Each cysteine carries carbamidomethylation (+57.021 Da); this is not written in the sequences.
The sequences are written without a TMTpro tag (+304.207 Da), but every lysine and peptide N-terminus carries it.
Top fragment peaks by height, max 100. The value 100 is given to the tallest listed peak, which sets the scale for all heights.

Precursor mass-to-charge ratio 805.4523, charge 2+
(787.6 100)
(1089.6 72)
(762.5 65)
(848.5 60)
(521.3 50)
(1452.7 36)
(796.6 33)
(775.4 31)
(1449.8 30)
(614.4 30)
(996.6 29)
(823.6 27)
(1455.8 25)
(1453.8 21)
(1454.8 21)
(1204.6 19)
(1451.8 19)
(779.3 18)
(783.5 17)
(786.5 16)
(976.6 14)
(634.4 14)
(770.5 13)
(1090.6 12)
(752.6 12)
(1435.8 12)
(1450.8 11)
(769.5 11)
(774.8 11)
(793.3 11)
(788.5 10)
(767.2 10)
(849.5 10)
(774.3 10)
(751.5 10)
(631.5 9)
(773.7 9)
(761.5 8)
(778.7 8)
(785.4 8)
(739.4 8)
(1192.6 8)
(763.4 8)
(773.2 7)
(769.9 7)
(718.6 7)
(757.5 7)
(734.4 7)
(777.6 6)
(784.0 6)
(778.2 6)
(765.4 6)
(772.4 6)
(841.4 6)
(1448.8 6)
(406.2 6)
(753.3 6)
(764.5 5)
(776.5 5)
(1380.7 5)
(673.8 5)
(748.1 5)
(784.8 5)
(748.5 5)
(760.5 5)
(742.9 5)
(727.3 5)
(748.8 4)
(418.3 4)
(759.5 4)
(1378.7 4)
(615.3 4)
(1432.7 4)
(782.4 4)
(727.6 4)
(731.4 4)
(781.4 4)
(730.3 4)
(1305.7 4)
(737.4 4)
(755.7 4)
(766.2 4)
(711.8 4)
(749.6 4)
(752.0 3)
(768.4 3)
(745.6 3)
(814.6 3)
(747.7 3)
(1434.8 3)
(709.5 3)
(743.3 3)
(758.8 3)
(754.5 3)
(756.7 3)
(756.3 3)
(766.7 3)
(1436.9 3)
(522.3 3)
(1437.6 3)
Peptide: TDLQPHPVTAAR
Match confidence: confident
Next best: none
Modified residues: only the fixed ones
Monoisotopic mass: 1608.8908 Da
Error: -0.5 ppm
Matched intensity: 39%
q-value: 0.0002
Protein match: Tricorn protease homolog (KY5_2665c, A0A291Q885)
Organism: Streptomyces formicae
Stretches of unproven order: P7-V8, T9-A11
Annotation: 406.2 -> b1 | 418.3 -> y4 | 521.3 -> b2 | 522.3 -> b2 13C | 614.4 -> y6 | 615.3 -> y6 13C | 634.4 -> b3 | 751.5 -> y7 | 762.5 -> b4 | 763.4 -> b4 13C | 796.6 -> prec-H2O++ | 841.4 -> b5-H2O | 848.5 -> y8 | 849.5 -> y8 13C | 976.6 -> y9 | 996.6 -> b6 | 1089.6 -> y10 | 1090.6 -> y10 13C | 1192.6 -> b8 | 1204.6 -> y11 | 1435.8 -> b11 | 1436.9 -> b11 13C

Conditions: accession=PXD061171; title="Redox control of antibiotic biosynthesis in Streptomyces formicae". In terms of species, the sample is from Streptomyces formicae. Sample conditions: material: whole-cell biomass; medium: SFM agar; time: 5 days growth. The digest was prepared with trypsin. Acquired on Orbitrap Eclipse with CID. MS2 resolution: low (0.5 m/z tolerance).